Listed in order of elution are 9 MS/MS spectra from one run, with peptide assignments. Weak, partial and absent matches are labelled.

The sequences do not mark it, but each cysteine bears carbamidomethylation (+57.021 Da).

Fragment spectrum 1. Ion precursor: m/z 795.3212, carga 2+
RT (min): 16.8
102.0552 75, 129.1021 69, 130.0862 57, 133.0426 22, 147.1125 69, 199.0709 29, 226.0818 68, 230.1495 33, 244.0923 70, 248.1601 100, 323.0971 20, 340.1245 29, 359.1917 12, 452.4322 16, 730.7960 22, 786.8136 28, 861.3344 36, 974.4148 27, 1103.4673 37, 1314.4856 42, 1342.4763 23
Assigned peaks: a1 (102.0552), y1-H2O (129.1021), y1-NH3 (130.0862), immonium C(cam) (133.0426), y1 (147.1125), b2-H2O (226.0818), y2-H2O (230.1495), b2 (244.0923), y2 (248.1601), b3-H2O (340.1245), y12^2+ (730.7960), p-NH3^2+ (786.8136), y7 (861.3344), y8 (974.4148), y9 (1103.4673), a11 (1314.4856), b11 (1342.4763)
Rank 1: ENNEELTNSCETK + a sodium ion in place of a proton (+21.982 Da) (site open)
Chance of being right: 90%

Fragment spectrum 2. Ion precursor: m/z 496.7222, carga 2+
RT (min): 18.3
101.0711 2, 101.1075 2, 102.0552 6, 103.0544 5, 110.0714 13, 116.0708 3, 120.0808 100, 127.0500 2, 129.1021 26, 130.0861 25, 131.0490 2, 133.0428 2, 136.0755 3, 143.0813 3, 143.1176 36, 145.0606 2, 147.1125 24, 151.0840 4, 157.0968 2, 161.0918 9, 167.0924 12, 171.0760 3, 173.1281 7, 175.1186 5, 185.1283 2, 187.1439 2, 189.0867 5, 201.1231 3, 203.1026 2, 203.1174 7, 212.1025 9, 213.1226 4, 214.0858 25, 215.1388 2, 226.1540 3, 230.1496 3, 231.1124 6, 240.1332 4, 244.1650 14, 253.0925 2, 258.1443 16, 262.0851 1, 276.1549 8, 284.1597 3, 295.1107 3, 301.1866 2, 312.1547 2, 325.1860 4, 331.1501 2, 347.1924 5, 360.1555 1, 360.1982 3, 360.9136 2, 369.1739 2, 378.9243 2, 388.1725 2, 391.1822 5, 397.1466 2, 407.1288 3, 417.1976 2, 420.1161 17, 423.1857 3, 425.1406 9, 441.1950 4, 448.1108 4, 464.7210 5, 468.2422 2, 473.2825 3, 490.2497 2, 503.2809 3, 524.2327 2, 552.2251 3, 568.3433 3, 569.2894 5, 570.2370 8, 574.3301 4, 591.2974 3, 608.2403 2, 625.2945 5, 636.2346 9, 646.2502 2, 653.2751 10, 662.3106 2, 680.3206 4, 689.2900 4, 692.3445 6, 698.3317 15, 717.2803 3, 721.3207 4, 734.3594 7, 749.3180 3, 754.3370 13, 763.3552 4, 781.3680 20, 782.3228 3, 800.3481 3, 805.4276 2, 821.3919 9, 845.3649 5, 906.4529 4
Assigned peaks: nothing assigned
Rank 1: unidentified

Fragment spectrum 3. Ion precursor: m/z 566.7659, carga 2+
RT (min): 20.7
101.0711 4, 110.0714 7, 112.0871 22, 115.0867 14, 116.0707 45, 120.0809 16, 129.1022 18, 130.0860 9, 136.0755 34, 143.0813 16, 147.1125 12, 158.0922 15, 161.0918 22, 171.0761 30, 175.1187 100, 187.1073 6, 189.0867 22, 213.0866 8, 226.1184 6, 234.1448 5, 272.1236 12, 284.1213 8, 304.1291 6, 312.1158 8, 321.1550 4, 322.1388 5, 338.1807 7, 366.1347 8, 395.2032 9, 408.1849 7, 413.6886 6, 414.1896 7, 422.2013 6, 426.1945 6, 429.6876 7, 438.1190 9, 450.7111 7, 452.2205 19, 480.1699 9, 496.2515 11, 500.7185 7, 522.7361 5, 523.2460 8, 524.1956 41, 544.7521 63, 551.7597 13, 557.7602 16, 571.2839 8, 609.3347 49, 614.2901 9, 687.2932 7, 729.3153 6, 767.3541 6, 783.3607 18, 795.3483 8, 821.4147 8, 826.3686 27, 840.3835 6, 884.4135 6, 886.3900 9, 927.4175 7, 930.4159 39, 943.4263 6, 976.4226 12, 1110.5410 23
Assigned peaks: immonium R-NH3 (112.0871), immonium Y (136.0755), y1-NH3 (158.0922), a2 (161.0918), b2-H2O (171.0761), y1 (175.1187), b2 (189.0867), b3-H2O (272.1236), int. TGY-H2O (304.1291), y2-NH3 (321.1550), int. TGY (322.1388), y2 (338.1807), y3 (395.2032), y7-NH3^2+ (413.6886), y7-NH3^2+ iso1 (414.1896), y7^2+ (422.2013), y4 (496.2515), y9^2+ (523.2460), b5 (524.1956), p-H2O^2+ (557.7602), y5 (609.3347), y6-NH3 (729.3153), a8 (767.3541), b8 (795.3483), y7-NH3 (826.3686), y8-NH3 (927.4175)
Rank 1: STTPDITGYR, carrying a sodium ion in place of a proton (+21.982 Da) at an undetermined site
Chance of being right: 90%

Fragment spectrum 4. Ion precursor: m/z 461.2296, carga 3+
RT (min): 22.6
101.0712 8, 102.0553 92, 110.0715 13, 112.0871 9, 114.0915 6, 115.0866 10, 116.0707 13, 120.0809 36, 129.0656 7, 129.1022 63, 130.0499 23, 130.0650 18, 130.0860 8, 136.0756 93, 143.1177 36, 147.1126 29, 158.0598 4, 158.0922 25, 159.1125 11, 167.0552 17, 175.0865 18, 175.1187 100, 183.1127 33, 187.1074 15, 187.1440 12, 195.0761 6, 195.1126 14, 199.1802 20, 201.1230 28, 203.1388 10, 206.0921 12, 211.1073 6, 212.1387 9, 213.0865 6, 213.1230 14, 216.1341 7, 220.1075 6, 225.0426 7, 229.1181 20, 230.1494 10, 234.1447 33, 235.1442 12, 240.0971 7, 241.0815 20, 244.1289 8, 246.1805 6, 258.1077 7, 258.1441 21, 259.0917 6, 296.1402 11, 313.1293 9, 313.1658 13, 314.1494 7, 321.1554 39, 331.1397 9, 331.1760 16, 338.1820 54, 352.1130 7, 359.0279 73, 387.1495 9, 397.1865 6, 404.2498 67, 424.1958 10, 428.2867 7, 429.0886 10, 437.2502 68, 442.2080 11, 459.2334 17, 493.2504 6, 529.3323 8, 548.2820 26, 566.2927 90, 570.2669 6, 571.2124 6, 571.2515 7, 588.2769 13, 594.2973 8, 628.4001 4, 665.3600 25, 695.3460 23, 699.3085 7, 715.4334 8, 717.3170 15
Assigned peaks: immonium Q (101.0712), immonium E (102.0553), immonium R-NH3 (112.0871), immonium Y (136.0756), y1-NH3 (158.0922), y1 (175.1187), b2-H2O (313.1658), b2-NH3 (314.1494), y2-NH3 (321.1554), b2 (331.1760), y2 (338.1820), int. QEE (387.1495), y3 (437.2502), b3-NH3 (442.2080), b3 (459.2334), y4-H2O (548.2820), y4 (566.2927), b4-H2O (570.2669), b4-NH3 (571.2515), b4 (588.2769), y5 (665.3600), b5-H2O (699.3085), b5 (717.3170)
Rank 1: KW[Oxidation]QEEVEVYR
Chance of being right: 75%

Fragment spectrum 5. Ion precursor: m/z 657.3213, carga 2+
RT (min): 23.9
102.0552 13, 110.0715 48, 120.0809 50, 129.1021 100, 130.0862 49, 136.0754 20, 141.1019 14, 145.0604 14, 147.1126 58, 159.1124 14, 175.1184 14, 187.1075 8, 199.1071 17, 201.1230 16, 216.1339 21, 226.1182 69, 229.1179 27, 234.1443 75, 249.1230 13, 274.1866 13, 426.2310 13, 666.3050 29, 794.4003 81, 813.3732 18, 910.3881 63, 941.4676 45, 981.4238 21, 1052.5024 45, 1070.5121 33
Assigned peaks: immonium E (102.0552), immonium F (120.0809), y1-H2O (129.1021), y1-NH3 (130.0862), b2 (145.0604), y1 (147.1126), int. SV-CO (159.1124), int. SV (187.1075), int. VE-CO (201.1230), a3 (216.1339), b3-H2O (226.1182), int. VE (229.1179), y2 (234.1443), y8 (794.4003), b9 (910.3881), y9 (941.4676), b10 (981.4238), y10-H2O (1052.5024), y10 (1070.5121)
Rank 1: GSVEFPVGDAVSK with a sodium ion in place of a proton (+21.982 Da) (unlocalised)
Chance of being right: 90%

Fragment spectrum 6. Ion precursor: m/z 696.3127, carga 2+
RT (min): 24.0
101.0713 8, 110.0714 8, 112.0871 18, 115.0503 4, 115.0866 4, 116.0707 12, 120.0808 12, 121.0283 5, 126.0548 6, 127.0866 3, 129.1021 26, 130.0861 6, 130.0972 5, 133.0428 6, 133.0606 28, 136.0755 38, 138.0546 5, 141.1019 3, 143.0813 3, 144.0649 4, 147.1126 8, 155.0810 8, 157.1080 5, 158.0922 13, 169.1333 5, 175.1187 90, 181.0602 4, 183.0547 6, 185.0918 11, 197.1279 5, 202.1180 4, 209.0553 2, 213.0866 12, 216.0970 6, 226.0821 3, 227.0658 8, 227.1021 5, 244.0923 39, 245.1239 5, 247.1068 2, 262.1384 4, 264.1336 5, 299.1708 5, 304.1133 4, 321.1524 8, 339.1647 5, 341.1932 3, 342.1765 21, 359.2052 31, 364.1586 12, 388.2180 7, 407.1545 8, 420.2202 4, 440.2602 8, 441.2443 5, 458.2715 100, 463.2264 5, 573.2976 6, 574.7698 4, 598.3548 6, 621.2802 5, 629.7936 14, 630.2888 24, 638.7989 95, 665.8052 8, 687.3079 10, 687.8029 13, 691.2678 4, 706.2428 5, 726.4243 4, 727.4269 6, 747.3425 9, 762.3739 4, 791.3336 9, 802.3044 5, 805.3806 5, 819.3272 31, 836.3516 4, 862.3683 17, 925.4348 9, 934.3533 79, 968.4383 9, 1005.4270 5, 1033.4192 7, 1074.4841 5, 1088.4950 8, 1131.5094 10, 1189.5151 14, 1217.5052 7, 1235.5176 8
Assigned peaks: nothing assigned
Rank 1: not identified

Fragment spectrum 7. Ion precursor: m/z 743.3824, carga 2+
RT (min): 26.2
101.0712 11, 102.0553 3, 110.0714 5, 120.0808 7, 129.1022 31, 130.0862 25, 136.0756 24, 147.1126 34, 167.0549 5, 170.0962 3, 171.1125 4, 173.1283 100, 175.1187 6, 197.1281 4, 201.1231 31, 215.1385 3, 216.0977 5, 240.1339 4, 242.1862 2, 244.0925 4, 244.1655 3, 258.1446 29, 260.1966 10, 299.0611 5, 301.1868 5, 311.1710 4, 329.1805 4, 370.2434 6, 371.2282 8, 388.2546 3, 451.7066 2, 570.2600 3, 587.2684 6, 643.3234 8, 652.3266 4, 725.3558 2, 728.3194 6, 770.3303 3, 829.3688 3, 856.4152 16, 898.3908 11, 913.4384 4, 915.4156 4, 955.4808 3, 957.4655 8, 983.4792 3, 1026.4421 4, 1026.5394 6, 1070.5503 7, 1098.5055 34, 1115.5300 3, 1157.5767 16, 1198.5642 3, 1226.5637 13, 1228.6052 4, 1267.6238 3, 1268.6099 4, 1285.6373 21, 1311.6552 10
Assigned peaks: immonium Q (101.0712), y1-H2O (129.1022), y1-NH3 (130.0862), immonium Y (136.0756), y1 (147.1126), int. LG (171.1125), a2 (173.1283), int. LT-H2O (197.1281), b2 (201.1231), int. LT (215.1385), int. GAS (216.0977), b3-H2O (240.1339), y2-H2O (242.1862), b3 (258.1446), y2 (260.1966), a4 (301.1868), b4-H2O (311.1710), b4 (329.1805), y3-H2O (370.2434), y3-NH3 (371.2282), y3 (388.2546), y12^2+ (643.3234), y7 (856.4152), y8 (957.4655), y9 (1070.5503), b11 (1098.5055), y10 (1157.5767), a12 (1198.5642), b12 (1226.5637), y11 (1228.6052), y12-H2O (1267.6238), y12-NH3 (1268.6099), y12 (1285.6373)
Rank 1: SLGASLTPYADQLK with a sodium ion in place of a proton (+21.982 Da) (unlocalised)
Chance of being right: 90%

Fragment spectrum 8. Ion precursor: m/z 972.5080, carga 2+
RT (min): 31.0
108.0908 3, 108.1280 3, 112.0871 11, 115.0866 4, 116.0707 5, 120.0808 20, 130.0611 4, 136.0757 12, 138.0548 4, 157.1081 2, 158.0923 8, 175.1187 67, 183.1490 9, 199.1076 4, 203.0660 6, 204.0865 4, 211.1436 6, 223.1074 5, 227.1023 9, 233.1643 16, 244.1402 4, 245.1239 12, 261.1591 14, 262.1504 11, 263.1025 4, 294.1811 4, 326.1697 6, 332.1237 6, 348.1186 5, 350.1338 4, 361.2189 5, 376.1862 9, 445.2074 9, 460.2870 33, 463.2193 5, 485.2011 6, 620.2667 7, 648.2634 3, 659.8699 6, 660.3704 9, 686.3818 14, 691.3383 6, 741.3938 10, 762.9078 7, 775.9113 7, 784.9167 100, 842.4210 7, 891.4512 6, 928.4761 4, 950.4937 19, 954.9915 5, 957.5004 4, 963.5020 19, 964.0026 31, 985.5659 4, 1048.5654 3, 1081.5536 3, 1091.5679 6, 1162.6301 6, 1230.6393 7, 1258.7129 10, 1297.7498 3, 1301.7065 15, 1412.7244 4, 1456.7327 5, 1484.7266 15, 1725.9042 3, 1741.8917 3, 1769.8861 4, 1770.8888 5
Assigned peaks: nothing assigned
Rank 1: unassigned

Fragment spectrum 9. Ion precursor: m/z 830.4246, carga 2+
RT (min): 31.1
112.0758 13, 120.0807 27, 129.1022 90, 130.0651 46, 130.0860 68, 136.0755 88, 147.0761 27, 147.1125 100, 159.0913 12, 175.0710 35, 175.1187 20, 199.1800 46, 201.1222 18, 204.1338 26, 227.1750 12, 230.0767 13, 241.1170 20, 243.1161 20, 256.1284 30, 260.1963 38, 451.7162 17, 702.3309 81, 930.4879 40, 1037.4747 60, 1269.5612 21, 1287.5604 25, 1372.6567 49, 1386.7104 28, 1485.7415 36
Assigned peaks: y1-H2O (129.1022), y1-NH3 (130.0860), immonium Y (136.0755), a2 (147.0761), y1 (147.1125), b2 (175.0710), int. LL-CO (199.1800), int. SL (201.1222), int. LL (227.1750), b3-H2O (256.1284), y2 (260.1963), y8 (930.4879), b10 (1037.4747), b12-H2O (1269.5612), b12 (1287.5604), y12 (1386.7104)
Rank 1: SSVDELVGIDYSLLK, carrying a sodium ion in place of a proton (+21.982 Da) at an undetermined site
Chance of being right: 90%

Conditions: Source organism: Equus caballus. Synovial fluid treated with hyaluronidase and filtered; native or ProteoMiner-depleted; trypsin (plus Lys-C for depleted) digestion; nanoLC Q Exactive, 60, 90 or 120 min gradients. Sample conditions: material: synovial fluid; extract: ProteoMiner depleted. Protein digestion was performed with trypsin. The instrument in this experiment was Q Exactive.